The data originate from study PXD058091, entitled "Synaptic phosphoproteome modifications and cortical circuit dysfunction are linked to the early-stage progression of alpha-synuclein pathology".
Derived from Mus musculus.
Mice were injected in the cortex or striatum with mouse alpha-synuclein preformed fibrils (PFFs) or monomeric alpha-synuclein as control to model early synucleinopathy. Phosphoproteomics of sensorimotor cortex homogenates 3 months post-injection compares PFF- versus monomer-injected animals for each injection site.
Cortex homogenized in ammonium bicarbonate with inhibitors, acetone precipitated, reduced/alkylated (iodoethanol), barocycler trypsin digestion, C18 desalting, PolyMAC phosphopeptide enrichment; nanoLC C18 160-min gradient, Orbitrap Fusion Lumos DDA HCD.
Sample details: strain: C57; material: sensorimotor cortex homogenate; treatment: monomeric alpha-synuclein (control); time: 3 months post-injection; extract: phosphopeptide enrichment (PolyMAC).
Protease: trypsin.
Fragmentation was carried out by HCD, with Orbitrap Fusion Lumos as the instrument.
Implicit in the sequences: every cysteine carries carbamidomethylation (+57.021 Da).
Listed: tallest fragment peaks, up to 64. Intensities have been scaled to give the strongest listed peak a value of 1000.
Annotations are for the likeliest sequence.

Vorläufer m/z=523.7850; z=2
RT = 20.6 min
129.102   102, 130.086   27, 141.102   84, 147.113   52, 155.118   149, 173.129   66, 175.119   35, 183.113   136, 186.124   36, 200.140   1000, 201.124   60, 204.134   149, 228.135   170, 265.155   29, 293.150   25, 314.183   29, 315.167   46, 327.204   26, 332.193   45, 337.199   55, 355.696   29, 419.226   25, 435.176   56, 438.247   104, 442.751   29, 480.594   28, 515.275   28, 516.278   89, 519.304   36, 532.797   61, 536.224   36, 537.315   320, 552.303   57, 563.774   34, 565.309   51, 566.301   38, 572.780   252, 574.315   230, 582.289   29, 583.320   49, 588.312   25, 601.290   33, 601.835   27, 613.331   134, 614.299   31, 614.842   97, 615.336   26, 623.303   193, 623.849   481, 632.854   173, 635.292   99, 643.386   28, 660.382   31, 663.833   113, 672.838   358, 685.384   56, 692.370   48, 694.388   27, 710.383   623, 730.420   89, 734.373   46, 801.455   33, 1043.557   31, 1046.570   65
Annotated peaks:
- y1+, 147.113
- y2+, 204.134
- y3+, 332.193
- b2+, 200.140
- b5+, 516.278
- y1-H2O+, 129.102
- y1-NH3+, 130.086
- y2-H2O+, 186.124
- y3-H2O+, 314.183
- y3-NH3+, 315.167
- y7-NH3+, 601.290
- b2-NH3+, 183.113
- precursor-NH3++, 515.275
Likeliest peptide: KAQTSAAGQGK
How sure: 85%
Alternative assignments: GGLLCTLQGK (confidence 5%)
More than one sequence is compatible with the scan.
PTMs: none | Calculated mass: 1045.5516 Da | Bonds covered: 5 of 10 | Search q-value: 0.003 | Protein match: Myosin-14 (Myh14, Q6URW6) | Species: Mus musculus | Precursor neutral mass: 1045.555 Da | Stretches of unproven order: K1-A2, Q3-S5, A6-G8